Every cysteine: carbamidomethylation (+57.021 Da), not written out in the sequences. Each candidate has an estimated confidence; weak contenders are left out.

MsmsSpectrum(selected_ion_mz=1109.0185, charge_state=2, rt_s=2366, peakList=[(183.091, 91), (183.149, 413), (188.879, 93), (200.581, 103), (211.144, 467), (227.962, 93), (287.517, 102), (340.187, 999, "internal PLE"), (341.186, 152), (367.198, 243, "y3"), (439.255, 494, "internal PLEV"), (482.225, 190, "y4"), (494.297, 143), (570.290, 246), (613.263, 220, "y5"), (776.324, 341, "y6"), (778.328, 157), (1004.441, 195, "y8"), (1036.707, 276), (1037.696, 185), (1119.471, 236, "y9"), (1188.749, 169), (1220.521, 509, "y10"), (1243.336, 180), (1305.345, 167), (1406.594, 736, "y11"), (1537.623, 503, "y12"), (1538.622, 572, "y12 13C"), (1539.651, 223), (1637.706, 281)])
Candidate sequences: {"AGIPLEVMWTDIDYMDGYK": "99%"}
Chemical formula: C101H149N21O31S2
Calculated mass: 2216.0170 Da
Precursor error: +2.5 ppm
Intensity explained: 60%
Bond coverage: 9 of 18
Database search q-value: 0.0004
Order taken from the database: A1-V7, I12-D13, G17-K19

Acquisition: Recorded for this sample: organism: Arabidopsis thaliana; strain: Columbia; material: native 2D gel piece of submerged culture medium; genotype: wild type; medium: B5 liquid medium with 1% sucrose; extract: in-gel Lys-C/trypsin digest. Protein cleavage by trypsin. Note that the data were acquired on Q Exactive with HCD fragmentation.